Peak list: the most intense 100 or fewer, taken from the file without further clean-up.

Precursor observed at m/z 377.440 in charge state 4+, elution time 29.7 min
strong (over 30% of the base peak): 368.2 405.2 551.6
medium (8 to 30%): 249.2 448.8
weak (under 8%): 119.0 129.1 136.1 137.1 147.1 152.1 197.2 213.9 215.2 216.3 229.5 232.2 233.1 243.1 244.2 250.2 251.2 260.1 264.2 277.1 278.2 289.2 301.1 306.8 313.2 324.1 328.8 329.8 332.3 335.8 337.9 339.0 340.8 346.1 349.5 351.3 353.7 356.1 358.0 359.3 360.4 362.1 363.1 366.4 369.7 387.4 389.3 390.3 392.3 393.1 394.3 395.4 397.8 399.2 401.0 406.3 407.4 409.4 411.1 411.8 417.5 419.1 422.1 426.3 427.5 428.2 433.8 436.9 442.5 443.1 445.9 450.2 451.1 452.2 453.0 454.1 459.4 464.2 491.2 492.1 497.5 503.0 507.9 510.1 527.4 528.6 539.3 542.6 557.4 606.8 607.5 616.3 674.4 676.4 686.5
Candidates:
* YLEPSKDFTHNR | high, 99%
Matched intensity: 73%
Bonds covered: 4 of 11
Observed mass: 1505.731 Da
Order taken from the database: P4-D7, F8-R12
Fragment ions: a2+ 249.2 | b2+ 277.1 | y5++ 337.9 | y9+++ 368.2 | y10-H2O+++ 405.2 | y10+++ 411.1 | y11+++ 448.8 | y9++ 551.6

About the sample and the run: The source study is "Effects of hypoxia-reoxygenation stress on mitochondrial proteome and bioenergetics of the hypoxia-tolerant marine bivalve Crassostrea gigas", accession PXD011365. The specimen is from Magallana gigas. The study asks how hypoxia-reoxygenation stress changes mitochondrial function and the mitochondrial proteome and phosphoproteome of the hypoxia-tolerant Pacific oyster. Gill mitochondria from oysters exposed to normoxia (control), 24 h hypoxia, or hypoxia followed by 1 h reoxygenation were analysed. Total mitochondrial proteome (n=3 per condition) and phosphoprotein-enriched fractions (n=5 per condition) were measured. The digest was prepared with trypsin. Which fragmentation method? CID. Fragment m/z values are accurate only to about 0.5.